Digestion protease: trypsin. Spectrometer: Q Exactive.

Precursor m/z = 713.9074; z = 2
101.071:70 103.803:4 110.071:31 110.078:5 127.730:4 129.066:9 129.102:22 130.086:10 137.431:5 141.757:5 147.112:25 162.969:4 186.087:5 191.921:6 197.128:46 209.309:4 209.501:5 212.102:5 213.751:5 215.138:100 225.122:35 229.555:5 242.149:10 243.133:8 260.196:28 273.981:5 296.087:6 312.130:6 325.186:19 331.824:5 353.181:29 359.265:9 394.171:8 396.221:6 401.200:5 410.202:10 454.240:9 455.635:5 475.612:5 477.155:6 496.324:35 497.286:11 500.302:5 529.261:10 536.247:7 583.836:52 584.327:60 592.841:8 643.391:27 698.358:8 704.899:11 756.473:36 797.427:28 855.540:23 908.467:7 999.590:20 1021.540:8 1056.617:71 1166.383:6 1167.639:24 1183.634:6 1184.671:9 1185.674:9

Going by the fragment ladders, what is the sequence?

For precursor m/z 713.9074 and charge 2+: neutral mass 1425.800 Da.

The y series goes from the C-terminus, and its starting value is water plus a proton (19.018):
y1 147.112: +128.094 = K
y2 260.196: +113.084 = L/I
y3 359.265: +99.069 = V
y4 496.324: +137.059 = H
y5 643.391: +147.067 = F
y6 756.473: +113.082 = L/I
y7 855.540: +99.067 = V
y9 999.590: +144.050 = possibly G + S (order not shown)
y10 1056.617: +57.027 = G
y11 1184.671: +128.054 = Q
Delta mass, final y ion to intact peptide (MH+): 242.14 = possibly E + L/I, or K + N (order not shown)

Putting the steps together: <gap 242.14>QG<gap 144.050>VLFHVLK. This is not a full sequence. Read L as L or I.

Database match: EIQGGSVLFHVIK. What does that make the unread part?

EI accounts for the 242.14 gap (calc. 242.127).
GS accounts for the 144.050 gap (calc. 144.053).
Calculated mass 1425.798 Da; observed 1425.800 Da.

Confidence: 99%
Peak assignments:
215.138 a2
1056.617 y10
101.071 Q immonium
584.327 y11-NH3++
583.836 y11-H2O++
756.473 y6
496.324 y4
225.122 b2-H2O
110.071 H immonium
353.181 b3-H2O
260.196 y2
643.391 y5
147.112 y1
1167.639 y11-NH3
855.540 y7
129.102 y1-H2O
999.590 y9
497.286 internal VLFH
704.899 parent-H2O++
242.149 internal IQ
410.202 b4-H2O
130.086 y1-NH3
1185.674 y11 isotope
359.265 y3
1184.671 y11
592.841 y11++
243.133 b2
500.302 y9++
186.087 internal QG